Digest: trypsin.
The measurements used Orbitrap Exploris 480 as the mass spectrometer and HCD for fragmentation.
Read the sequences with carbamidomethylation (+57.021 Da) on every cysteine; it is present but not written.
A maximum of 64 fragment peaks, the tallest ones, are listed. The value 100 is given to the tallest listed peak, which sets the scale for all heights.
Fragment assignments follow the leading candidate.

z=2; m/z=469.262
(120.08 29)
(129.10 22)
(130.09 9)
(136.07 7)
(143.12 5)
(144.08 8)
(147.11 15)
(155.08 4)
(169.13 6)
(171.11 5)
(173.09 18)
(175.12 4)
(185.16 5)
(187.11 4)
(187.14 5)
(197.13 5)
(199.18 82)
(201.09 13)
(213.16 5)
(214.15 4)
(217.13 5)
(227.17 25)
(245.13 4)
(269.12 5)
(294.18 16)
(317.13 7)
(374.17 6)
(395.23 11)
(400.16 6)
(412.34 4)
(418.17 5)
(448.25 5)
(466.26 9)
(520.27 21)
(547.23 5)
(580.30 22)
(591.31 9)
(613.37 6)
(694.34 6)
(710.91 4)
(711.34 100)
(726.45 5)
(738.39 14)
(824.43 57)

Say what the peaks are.
147.11 is y1 +K | 294.18 is y2 +F | 395.23 is y3 +T | 466.26 is y4 +A | 580.30 is y5 +N | 711.34 is y6 +M | 824.43 is y7 +L | 227.17 is b2 +IL | 129.10 is y1-H2O | 130.09 is y1-NH3 | 448.25 is y4-H2O | 199.18 is a2 | 155.08 is internal AT-H2O | 173.09 is internal AT | 217.13 is internal LM-CO | 245.13 is internal LM | 317.13 is internal MNA | 120.08 is F immonium

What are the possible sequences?
ILMNATFK
Estimated probability: 0.99